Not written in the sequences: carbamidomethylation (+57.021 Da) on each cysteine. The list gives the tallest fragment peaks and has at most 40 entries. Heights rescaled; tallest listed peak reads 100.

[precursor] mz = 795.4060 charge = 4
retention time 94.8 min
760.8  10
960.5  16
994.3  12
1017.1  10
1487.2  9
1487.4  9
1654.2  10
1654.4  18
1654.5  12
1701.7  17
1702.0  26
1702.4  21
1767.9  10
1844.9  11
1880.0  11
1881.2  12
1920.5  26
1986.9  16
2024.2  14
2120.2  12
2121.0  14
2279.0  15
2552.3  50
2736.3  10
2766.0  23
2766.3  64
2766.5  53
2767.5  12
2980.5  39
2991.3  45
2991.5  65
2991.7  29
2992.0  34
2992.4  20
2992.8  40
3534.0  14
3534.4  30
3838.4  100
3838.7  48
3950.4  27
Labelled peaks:
y20²⁺	1017.1
y21	2120.2
y29	2980.5
y29³⁺	994.3
y21 isotope	2121.0
First choice: VVLGHHVTSESGSGLVHIASGFGEDDFLIAK 0.60
Precursor neutral mass: 3177.595 Da

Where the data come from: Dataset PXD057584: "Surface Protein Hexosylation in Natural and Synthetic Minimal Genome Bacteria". The study covers Mycoplasmoides genitalium G37 and Mycoplasma mycoides subsp. capri str. GM12. Conditions of this sample: strain: JCVI-Syn3A; material: membrane-enriched cell fraction; genotype: synthetic minimal genome; medium: SP4 medium with 3 mg/mL maltose; time: stationary phase; extract: trypsin/Lys-C digest, C18 cleanup. Proteins were subjected to digestion with trypsin. Data were collected on LTQ Orbitrap Velos Pro. Fragment masses are of low resolution, good to about 0.5 m/z.